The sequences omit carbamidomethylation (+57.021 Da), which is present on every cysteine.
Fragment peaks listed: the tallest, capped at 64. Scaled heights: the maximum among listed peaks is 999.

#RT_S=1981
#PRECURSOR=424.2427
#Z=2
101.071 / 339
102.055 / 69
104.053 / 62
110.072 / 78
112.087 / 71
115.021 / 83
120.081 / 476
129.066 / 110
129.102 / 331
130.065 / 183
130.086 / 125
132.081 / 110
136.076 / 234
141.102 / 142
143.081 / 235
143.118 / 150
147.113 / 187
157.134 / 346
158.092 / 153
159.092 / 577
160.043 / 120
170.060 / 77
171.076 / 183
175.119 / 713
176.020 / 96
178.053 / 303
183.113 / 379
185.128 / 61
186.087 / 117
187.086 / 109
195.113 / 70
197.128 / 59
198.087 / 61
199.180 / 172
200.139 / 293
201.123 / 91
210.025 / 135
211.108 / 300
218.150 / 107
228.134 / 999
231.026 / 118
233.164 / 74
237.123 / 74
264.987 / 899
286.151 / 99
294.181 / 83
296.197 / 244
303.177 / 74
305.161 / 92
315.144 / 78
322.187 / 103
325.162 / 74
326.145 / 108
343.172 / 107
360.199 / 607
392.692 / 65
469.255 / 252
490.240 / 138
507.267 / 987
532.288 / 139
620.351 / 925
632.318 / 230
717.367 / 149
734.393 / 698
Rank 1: INIFGQR
Match confidence: secure, 99%
Mods: none
Elemental formula: C38H62N12O10
Monoisotopic mass: 846.4712 Da
Mass error: -0.4 ppm
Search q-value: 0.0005
Protein: EF-hand domain-containing protein 1 (A0A1I8HKJ3)
Position in protein: 494-500
Species: Macrostomum lignano
Order not fixed by the main ion series: none
Ion assignments:
- 175.119: y1
- 303.177: y2
- 360.199: y3
- 507.267: y4
- 620.351: y5
- 734.393: y6
- 228.134: b2
- 158.092: y1-NH3
- 286.151: y2-NH3
- 343.172: y3-NH3
- 490.240: y4-NH3
- 717.367: y6-NH3
- 211.108: b2-NH3
- 200.139: a2
- 186.087: internal GQ
- 101.071: imm(Q)
- 112.087: imm(R-NH3)
- 120.081: imm(F)

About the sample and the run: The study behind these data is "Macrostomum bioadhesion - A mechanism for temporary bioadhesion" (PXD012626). The specimen is from Macrostomum lignano. Conditions of this sample: strain: DV1; material: adhesive footprints. Protein digestion was performed with trypsin. MS2 spectra: HCD, acquired on Q Exactive.